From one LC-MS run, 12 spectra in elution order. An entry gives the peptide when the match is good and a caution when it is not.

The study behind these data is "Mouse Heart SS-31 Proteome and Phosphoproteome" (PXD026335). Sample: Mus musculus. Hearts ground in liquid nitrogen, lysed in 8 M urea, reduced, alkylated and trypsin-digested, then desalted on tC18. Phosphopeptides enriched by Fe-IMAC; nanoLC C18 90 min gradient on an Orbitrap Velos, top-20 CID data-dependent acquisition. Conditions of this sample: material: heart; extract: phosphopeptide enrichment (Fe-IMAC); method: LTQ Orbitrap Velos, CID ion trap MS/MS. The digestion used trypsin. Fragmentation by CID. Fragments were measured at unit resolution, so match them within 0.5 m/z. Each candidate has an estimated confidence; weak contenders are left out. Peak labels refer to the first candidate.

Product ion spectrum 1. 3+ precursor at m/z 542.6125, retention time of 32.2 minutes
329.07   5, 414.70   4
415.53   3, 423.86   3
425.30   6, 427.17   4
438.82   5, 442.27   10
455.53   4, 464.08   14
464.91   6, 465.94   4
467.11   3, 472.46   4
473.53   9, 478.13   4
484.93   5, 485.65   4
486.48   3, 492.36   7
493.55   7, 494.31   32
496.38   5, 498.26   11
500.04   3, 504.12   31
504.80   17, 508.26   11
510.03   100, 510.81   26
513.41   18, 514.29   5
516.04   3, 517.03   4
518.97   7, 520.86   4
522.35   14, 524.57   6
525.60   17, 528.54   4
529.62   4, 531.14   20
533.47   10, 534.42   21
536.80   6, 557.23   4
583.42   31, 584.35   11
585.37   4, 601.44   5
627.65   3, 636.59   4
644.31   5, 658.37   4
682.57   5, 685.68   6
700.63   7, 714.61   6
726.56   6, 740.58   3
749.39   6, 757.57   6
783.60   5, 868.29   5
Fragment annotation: 425.30 y3+, 496.38 y4+, 583.42 y5+, 522.35 b9++, 423.86 b8-H3PO4++, 473.53 b9-H3PO4++, 513.41 b9-H2O++, 517.03 b10-H3PO4++, 510.03 precursor-H3PO4+++, 584.35 y5+ M+1
Interpretation: KKGSS(ph)FQTVSALHR
Match confidence: possible
Other possibilities: KKGS(ph)SFQTVSALHR (possible); KKGSSFQT(ph)VSALHR (unlikely)

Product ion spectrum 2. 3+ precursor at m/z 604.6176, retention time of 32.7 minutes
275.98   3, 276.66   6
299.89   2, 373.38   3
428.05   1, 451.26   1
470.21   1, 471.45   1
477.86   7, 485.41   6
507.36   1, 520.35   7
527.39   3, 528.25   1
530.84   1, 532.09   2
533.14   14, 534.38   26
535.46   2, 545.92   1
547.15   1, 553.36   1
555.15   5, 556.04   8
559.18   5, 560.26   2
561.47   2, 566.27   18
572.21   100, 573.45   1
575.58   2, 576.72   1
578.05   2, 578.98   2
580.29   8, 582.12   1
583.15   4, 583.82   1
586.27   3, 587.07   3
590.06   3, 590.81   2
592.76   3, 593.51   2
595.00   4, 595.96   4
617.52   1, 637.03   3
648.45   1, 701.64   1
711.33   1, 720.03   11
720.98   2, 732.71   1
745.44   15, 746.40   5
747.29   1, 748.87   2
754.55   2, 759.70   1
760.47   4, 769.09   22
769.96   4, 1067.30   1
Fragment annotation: 561.47 y5+, 745.44 y7+, 559.18 y11++, 534.38 b9++, 769.09 b14++, 485.41 b9-H3PO4++, 720.03 b14-H3PO4++, 572.21 precursor-H3PO4+++, 746.40 y7+ M+1
Interpretation: RRSES(ph)SGNLPSVADTR
Match confidence: possible
Other possibilities: RRSESS(ph)GNLPSVADTR (unlikely); RRS(ph)ESSGNLPSVADTR (unlikely)
Protein's organism: Mus musculus

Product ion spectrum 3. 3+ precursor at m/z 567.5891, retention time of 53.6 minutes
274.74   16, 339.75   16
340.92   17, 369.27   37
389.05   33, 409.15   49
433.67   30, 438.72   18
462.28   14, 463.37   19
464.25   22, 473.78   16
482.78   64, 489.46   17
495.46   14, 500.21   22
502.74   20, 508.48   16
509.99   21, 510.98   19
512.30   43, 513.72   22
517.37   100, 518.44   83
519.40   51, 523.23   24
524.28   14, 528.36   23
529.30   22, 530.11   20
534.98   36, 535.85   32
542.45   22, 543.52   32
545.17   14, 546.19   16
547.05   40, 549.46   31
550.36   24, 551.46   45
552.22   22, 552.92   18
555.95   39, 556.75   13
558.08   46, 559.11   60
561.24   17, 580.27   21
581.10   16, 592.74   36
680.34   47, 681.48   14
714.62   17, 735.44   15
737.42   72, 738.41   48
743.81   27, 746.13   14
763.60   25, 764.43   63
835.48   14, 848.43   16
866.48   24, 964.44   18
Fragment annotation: 389.05 y3+, 517.37 y4+, 680.34 y5+, 340.92 y5++, 737.42 y6+, 866.48 y7+, 561.24 y10++, 743.81 y13++, 580.27 b5+, 835.48 b8+, 964.44 b9+, 482.78 b9++, 592.74 b11++, 714.62 b13++, 369.27 b8-H3PO4++ or y6++, 433.67 y7++ or b9-H3PO4++, 534.98 precursor-H3PO4+++, 681.48 y5+ M+1
Interpretation: TLS(ph)PTPSAEGYQDVR
Match confidence: likely
Other possibilities: TLSPT(ph)PSAEGYQDVR (unlikely)
Protein's organism: Mus musculus

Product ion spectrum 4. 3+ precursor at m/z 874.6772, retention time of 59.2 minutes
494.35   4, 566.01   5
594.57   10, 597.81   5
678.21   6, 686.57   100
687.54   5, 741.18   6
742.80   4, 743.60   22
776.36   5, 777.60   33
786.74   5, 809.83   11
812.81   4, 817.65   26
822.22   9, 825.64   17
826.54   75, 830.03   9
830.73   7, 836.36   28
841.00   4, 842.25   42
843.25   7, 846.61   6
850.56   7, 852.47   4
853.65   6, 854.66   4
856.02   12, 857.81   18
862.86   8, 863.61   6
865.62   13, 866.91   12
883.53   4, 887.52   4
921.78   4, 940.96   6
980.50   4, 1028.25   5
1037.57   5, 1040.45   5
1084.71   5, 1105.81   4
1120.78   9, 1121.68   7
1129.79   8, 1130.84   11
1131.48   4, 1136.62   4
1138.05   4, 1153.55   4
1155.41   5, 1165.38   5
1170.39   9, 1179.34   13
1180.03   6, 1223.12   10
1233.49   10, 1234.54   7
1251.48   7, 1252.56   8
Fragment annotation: 594.57 y11++, 686.57 y13++, 742.80 y14++, 822.22 y16++, 865.62 y17++, 980.50 b8+, 1251.48 b11+, 940.96 b18++, 1179.34 b22++, 1155.41 y22-H3PO4++, 1040.45 b10-H3PO4+, 1153.55 b11-H3PO4+, 1233.49 b11-H2O+, 1120.78 b21-H2O++ or b21-NH3++, 842.25 precursor-H3PO4+++, 1234.54 b11-H2O+ M+1
Interpretation: TLSQS(ph)S(ph)ESGTLPSGPPGHTM(ox)EVSC(cam)
Match confidence: unlikely
Other possibilities: TLS(ph)QS(ph)SESGTLPSGPPGHTM(ox)EVSC(cam) (unlikely); TLS(ph)QSS(ph)ESGTLPSGPPGHTM(ox)EVSC(cam) (unlikely); TLSQS(ph)SES(ph)GTLPSGPPGHTM(ox)EVSC(cam) (unlikely)

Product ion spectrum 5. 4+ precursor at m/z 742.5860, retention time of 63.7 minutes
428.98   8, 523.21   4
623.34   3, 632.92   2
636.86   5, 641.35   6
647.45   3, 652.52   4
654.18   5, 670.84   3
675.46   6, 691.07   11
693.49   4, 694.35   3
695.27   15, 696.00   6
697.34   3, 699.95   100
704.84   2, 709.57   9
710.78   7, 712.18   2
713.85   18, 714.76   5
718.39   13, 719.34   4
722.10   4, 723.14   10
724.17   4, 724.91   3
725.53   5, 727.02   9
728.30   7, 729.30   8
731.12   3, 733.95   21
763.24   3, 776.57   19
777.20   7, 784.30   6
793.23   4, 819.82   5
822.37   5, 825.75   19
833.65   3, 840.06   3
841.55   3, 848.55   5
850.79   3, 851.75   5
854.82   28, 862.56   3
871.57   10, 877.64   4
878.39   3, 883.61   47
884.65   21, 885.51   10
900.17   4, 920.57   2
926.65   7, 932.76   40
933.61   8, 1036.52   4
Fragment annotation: 776.57 y22+++, 825.75 y23+++, 854.82 y24+++, 883.61 y25+++, 932.76 y26+++, 641.35 b6+, 728.30 b7+, 718.39 precursor-H3PO4++++
Interpretation: ATFSSM(ox)SGLDSVSDSGEGRGS(ph)PLREVSR
Match confidence: likely
Other possibilities: ATFSSM(ox)SGLDSVSDS(ph)GEGRGSPLREVSR (unlikely); ATFSSM(ox)SGLDSVSDSGEGRGSPLREVS(ph)R (unlikely)
Protein's organism: Mus musculus

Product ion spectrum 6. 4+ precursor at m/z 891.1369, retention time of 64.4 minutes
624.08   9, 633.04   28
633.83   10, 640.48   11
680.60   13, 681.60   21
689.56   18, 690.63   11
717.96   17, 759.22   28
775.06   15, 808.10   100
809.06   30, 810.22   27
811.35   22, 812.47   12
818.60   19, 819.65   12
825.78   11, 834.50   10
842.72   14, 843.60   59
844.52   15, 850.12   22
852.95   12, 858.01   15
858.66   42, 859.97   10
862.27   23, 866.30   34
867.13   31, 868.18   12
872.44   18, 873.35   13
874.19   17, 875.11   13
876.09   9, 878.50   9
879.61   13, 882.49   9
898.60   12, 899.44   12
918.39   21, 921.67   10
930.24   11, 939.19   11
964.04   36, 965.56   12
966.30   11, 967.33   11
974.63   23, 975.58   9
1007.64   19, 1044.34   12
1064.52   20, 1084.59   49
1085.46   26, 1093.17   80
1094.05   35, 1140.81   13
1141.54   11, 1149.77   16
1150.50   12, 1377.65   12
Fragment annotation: 640.48 y12++, 808.10 y15++, 843.60 y16++, 964.04 y18++, 1007.64 y19++, 1064.52 y20++, 1149.77 y22++, 633.04 b12++, 1377.65 b13+, 689.56 b13++, 717.96 b14++, 775.06 b15++, 818.60 b16++, 939.19 b18++, 974.63 b19++, 858.66 y17-H3PO4++, 1093.17 y21++ or b22-H3PO4++
Interpretation: ANGHSTDQPQDLLGNSLQAPAS(ph)PSSSTSSHC(cam)SSR
Match confidence: unlikely
Other possibilities: ANGHSTDQPQDLLGNSLQAPASPSSSTSSHC(cam)SS(ph)R (unlikely); ANGHSTDQPQDLLGNSLQAPASPSSSTSSHC(cam)S(ph)SR (unlikely); ANGHSTDQPQDLLGNSLQAPASPSSSTSS(ph)HC(cam)SSR (unlikely)

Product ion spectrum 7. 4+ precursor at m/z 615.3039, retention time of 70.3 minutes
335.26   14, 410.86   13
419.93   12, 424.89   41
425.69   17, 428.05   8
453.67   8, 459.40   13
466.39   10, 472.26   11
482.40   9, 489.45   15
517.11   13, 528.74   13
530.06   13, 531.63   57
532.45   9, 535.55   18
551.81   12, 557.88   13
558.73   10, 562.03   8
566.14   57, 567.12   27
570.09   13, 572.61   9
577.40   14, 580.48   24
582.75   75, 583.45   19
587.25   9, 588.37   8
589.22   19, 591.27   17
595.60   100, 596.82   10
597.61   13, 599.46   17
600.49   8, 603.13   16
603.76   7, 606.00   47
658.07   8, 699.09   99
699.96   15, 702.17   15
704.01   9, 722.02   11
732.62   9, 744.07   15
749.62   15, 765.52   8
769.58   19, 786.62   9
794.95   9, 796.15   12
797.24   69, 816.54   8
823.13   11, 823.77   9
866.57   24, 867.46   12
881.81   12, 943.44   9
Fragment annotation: 459.40 y5+, 943.44 y9+, 699.09 y13++, 797.24 y15++, 866.57 b7+, 580.48 b10++, 702.17 b12++, 428.05 y12-H2O+++, 595.60 b11-H3PO4++, 482.40 b8++ or b4-NH3+, 867.46 b7+ M+1
Interpretation: RRSVSS(ph)IPVPQDIMDTHPASGK
Match confidence: unlikely
Other possibilities: RRSVS(ph)SIPVPQDIMDTHPASGK (unlikely); RRS(ph)VSSIPVPQDIMDTHPASGK (unlikely)
Protein's organism: Mus musculus

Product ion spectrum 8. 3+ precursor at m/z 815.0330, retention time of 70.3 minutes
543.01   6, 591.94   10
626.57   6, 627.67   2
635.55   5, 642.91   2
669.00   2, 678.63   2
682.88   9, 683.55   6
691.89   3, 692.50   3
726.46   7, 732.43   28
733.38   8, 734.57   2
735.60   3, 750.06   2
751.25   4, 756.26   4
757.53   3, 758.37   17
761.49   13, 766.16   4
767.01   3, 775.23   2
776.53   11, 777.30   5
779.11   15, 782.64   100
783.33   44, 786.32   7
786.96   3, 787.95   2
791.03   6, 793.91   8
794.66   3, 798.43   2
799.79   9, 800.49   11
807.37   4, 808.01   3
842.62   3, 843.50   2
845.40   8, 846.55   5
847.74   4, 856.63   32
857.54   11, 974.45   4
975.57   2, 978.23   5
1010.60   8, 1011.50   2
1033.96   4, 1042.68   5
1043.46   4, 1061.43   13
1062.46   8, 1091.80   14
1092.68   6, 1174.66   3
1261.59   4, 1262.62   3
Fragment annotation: 732.43 y6+, 845.40 y7+, 974.45 y8+, 1061.43 y9+, 1174.66 y10+, 1261.59 y11+, 756.26 b5+, 591.94 b9++, 691.89 b11++, 799.79 b13++, 856.63 b14++, 1033.96 b17++, 1091.80 b18++, 543.01 b9-H3PO4++, 642.91 b11-H3PO4++, 682.88 b11-H2O++, 807.37 b14-H3PO4++, 1042.68 b18-H3PO4++, 782.64 precursor-H3PO4+++, 733.38 y6+ M+1, 846.55 y7+ M+1, 975.57 y8+ M+1, 1062.46 y9+ M+1, 1262.62 y11+ M+1
Interpretation: RM(ox)S(ph)REPTLDSISELPEEDSR
Match confidence: possible
Other possibilities: RM(ox)SREPT(ph)LDSISELPEEDSR (unlikely); RM(ox)SREPTLDS(ph)ISELPEEDSR (unlikely)
Protein's organism: Mus musculus

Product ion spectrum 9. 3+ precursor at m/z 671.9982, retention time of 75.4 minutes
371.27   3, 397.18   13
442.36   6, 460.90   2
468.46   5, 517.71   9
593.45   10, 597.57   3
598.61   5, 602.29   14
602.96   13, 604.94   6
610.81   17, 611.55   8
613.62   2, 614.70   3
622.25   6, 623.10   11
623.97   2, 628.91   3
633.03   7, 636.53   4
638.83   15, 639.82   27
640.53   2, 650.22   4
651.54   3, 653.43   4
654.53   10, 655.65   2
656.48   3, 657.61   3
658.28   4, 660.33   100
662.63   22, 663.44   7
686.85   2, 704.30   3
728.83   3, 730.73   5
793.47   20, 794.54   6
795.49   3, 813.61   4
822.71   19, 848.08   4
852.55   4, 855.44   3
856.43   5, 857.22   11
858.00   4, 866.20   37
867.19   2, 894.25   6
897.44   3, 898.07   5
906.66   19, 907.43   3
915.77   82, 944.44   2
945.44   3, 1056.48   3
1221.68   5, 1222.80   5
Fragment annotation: 793.47 y7+, 397.18 y7++, 822.71 y15++, 866.20 y16++, 915.77 y17++, 610.81 y17+++, 371.27 b4+, 468.46 b5+, 517.71 b10++, 1221.68 b12+, 611.55 b12++, 660.33 b13++, 623.10 y12-H2O++, 857.22 y16-H2O++, 906.66 y17-H2O++, 602.29 b12-H2O++, 639.82 precursor-H3PO4+++, 794.54 y7+ M+1
Interpretation: AIVSPFHSPPSTPSS(ph)PGIR
Match confidence: probable
Other possibilities: AIVSPFHSPPSTPS(ph)SPGIR (unlikely)
Intensity explained: 65% | Protein's organism: Mus musculus

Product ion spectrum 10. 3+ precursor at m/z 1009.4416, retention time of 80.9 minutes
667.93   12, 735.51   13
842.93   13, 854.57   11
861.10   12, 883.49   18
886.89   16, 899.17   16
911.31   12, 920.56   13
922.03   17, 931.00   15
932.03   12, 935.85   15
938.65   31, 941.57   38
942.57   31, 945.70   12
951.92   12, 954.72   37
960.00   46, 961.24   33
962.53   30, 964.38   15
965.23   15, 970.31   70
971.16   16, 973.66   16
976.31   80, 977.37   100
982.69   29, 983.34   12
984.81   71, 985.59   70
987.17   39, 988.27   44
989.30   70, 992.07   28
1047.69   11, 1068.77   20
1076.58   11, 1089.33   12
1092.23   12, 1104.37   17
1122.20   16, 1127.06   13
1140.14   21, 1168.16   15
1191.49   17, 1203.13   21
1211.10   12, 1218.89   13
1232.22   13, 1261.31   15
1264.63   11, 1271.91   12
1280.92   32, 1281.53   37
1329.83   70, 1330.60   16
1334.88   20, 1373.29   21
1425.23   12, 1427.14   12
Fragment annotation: 1076.58 y10+, 1191.49 y11+, 954.72 y18++, 1203.13 y22++, 1373.29 y26++, 976.31 b19++, 1232.22 y24-H3PO4++, 962.53 b20-H3PO4++, 1280.92 y24++ or b26-H3PO4++, 1329.83 y25++ or b26++
Interpretation: APLSPGVT(ph)TTLTDDEDAADAPGTFSM(ox)GHR
Match confidence: unlikely
Other possibilities: APLSPGVTTTLTDDEDAADAPGTFS(ph)M(ox)GHR (unlikely); APLSPGVTT(ph)TLTDDEDAADAPGTFSM(ox)GHR (unlikely); APLSPGVTTT(ph)LTDDEDAADAPGTFSM(ox)GHR (unlikely)

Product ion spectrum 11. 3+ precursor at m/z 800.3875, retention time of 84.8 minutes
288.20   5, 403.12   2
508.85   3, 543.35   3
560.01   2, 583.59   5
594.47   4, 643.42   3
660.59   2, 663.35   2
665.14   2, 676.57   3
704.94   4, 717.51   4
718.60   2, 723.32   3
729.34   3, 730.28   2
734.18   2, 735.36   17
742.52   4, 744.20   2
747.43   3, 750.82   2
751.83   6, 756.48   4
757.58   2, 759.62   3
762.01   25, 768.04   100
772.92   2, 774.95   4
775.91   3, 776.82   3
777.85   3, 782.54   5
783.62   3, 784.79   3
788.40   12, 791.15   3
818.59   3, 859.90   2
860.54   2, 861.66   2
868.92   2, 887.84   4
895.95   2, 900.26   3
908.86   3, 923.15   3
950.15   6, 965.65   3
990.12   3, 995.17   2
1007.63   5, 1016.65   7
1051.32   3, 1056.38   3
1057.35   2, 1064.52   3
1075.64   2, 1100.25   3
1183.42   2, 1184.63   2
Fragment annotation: 288.20 y2+, 717.51 y7+, 818.59 y8+, 1016.65 y10+, 676.57 y13++, 704.94 y14++, 965.65 y19++, 1100.25 y21++, 583.59 b5+, 543.35 y11-H3PO4++, 1051.32 y21-H3PO4++, 742.52 b15-H3PO4++, 1007.63 b21-H3PO4++, 768.04 precursor-H3PO4+++, 718.60 y7+ M+1
Interpretation: TVIRLPS(ph)GSGPAS(ph)PTTGSAVDIR
Match confidence: possible
Other possibilities: TVIRLPSGS(ph)GPAS(ph)PTTGSAVDIR (possible)
Protein's organism: Mus musculus

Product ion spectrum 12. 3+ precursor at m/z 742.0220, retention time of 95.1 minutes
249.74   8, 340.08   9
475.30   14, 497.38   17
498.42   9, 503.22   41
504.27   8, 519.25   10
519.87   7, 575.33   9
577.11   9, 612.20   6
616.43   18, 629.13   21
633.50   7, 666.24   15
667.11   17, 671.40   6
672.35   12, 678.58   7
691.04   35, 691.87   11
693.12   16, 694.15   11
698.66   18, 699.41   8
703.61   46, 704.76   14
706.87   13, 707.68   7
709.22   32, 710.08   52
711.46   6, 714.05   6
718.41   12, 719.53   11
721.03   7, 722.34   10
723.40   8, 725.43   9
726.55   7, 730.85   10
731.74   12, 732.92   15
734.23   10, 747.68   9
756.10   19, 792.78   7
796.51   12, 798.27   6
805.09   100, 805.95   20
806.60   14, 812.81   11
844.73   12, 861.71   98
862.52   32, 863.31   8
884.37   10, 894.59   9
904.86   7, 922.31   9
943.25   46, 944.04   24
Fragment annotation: 497.38 y4+, 519.25 y9++, 577.11 y10++, 633.50 y11++, 691.04 y12++, 747.68 y13++, 805.09 y14++, 861.71 y15++, 943.25 y16++, 503.22 b4+, 616.43 b5+, 698.66 y13-H3PO4++, 756.10 y14-H3PO4++, 709.22 precursor-H3PO4+++, 504.27 b4+ M+1
Interpretation: (pyro)-QVEYLDLDLDSGKST(ph)PPRK
Match confidence: likely
Other possibilities: (pyro)-QVEYLDLDLDSGKS(ph)TPPRK (unlikely); (pyro)-QVEYLDLDLDS(ph)GKSTPPRK (unlikely)
Protein's organism: Mus musculus